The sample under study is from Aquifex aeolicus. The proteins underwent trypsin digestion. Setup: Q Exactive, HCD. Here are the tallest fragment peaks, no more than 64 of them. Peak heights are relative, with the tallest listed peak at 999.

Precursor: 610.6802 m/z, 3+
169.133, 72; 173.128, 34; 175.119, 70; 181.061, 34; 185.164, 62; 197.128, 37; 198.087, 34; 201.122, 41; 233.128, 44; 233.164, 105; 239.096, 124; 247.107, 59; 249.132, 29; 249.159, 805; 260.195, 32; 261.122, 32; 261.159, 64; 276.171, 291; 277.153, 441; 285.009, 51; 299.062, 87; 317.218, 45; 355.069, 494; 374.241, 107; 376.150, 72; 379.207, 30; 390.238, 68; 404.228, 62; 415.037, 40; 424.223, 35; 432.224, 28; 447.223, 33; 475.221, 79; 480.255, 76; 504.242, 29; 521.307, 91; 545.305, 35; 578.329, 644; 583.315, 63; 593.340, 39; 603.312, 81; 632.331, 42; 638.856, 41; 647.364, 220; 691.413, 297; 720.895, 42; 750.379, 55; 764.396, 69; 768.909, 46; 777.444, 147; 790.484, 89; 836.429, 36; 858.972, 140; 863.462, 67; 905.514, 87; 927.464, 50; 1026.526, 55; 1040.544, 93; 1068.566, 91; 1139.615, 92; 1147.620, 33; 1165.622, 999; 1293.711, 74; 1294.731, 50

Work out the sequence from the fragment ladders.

The 3+ precursor at m/z 610.6802 corresponds to a neutral mass of 1829.019 Da.

For the y series, read from the C-terminus and start from water plus a proton (19.018):
y2 260.195: +241.177 = a gap that fits K + L/I (order open)
y3 317.218: +57.023 = G
y4 374.241: +57.023 = G
y5 521.307: +147.066 = F
y6 578.329: +57.022 = G
y7 691.413: +113.084 = L/I
y8 790.484: +99.071 = V
y9 905.514: +115.030 = D
y10 1068.566: +163.052 = Y
y11 1165.622: +97.056 = P
y12 1293.711: +128.089 = K
From the end of the y ladder to the whole peptide (MH+): 536.32 = an open gap

Take a proton (1.007) as the start and read the b series from the N-terminus:
b2 277.153: +276.146 = a gap that fits L/I + Y (order open)
b3 390.238: +113.085 = L/I
b(n) 1040.544: +650.306 = an open gap
b(n) 1139.615: +99.071 = V

Joining the ladders at b 390.238 and y 1293.711: 147.08 = F

These singly charged ions give only part of the sequence: (276.146 Da)LFKPYDVLGFGG(241.177 Da). Any L could be I.

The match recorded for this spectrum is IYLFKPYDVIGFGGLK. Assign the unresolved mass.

IY weighs 276.147, for the gap of 276.146.
LK weighs 241.179, for the gap of 241.177.
Peptide mass: 1829.013 Da (calculated).

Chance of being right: 0.99
Marked peaks: 233.13 is PY-CO internal | 249.16 is a2 | 260.20 is y2 | 261.12 is PY internal | 261.16 is y5++ | 276.17 is FK internal | 277.15 is b2 | 317.22 is y3 | 374.24 is y4 | 376.15 is PYD internal | 390.24 is b3 | 424.22 is YLF internal | 475.22 is PYDV internal | 504.24 is KPYD internal | 521.31 is y5 | 578.33 is y6 | 583.32 is y11++ | 638.86 is y12-NH3++ | 647.36 is y12++ | 691.41 is y7 | 720.90 is y13++ | 777.44 is y14++ | 790.48 is y8 | 858.97 is y15++ | 905.51 is y9 | 1040.54 is b8 | 1068.57 is y10 | 1139.62 is b9 | 1147.62 is y11-H2O | 1165.62 is y11 | 1293.71 is y12